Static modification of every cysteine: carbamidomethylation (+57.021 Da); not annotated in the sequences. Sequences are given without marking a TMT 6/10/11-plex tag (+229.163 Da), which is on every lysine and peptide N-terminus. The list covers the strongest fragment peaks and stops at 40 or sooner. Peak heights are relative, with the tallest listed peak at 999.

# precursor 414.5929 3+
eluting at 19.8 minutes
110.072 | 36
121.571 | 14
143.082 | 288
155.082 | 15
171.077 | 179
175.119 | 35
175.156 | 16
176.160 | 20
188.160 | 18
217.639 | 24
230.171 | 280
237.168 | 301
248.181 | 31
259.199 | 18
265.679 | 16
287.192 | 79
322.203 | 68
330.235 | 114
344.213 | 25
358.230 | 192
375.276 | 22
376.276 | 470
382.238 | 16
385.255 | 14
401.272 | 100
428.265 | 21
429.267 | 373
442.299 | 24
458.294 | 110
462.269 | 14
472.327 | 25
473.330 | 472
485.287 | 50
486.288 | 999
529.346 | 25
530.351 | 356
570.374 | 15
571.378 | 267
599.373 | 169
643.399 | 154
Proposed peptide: GAPGVTGPK (prob. 90%)
PTMs: only the fixed ones; Calculated monoisotopic mass: 1240.7545 Da; Mass error: +1.9 ppm; Cleavages seen: 5 of 8; Source protein: Collagen alpha-2(IV) chain (COL4A2, P08572); Species: Homo sapiens; Measured neutral mass: 1240.757 Da
Matched peaks:
m/z 230.171: intact tag
m/z 237.168: y2(2+)
m/z 259.199: a1
m/z 265.679: y3(2+)
m/z 287.192: b1
m/z 330.235: a2
m/z 358.230: b2
m/z 376.276: y1
m/z 473.330: y2
m/z 530.351: y3

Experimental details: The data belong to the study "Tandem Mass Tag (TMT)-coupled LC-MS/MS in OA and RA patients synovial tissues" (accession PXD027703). Sampled organism(s): Homo sapiens. Synovial tissue lysed in SDT buffer (SDS, Tris, DTT), trypsin digestion, TMT labelling, high pH reversed-phase fractionation into fractions, LC-MS/MS on Q Exactive. Sample details: run type: fraction series; material: synovial tissue; mixed groups: rheumatoid arthritis pools and osteoarthritis pools; extract: high pH reversed-phase peptide fraction. The proteins were cleaved with trypsin. Mass spectrometer Q Exactive, fragmentation HCD.